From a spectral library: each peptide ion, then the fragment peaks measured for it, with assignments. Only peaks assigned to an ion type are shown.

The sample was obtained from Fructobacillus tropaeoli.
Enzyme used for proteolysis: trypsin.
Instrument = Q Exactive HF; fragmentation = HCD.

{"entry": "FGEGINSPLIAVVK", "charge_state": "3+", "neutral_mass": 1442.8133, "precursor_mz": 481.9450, "peaks": {"60.045": [29.8, "immonium S"], "70.066": [71.5, "immonium P"], "72.081": [36.8, "immonium V"], "84.081": [13.3, "immonium K-NH3"], "86.097": [100.0, "immonium L/I"], "87.056": [16.9, "immonium N"], "102.055": [6.6, "immonium E"], "120.081": [76.2, "immonium F"], "129.102": [12.3, "y1-H2O+"], "130.087": [5.4, "y1-NH3+"], "143.118": [9.8, "internal GI-CO"], "147.113": [16.7, "y1+"], "171.113": [6.1, "internal GI"], "183.149": [11.7, "internal PL-CO"], "185.129": [6.7, "internal IA"], "187.072": [5.9, "internal GE"], "205.098": [9.1, "b2+"], "211.143": [8.8, "internal PL"], "246.181": [13.7, "y2+"], "284.196": [7.3, "internal IAV"], "324.229": [6.3, "internal PLI"], "345.252": [5.4, "y3+"], "370.258": [6.4, "y7++"], "391.161": [6.8, "b4+"], "395.264": [9.2, "internal PLIA"], "416.287": [14.0, "y4+"], "494.334": [7.0, "internal PLIAV"], "529.369": [14.5, "y5+"], "642.455": [8.8, "y6+"], "739.510": [7.6, "y7+"]}}
Estimated probability: 99%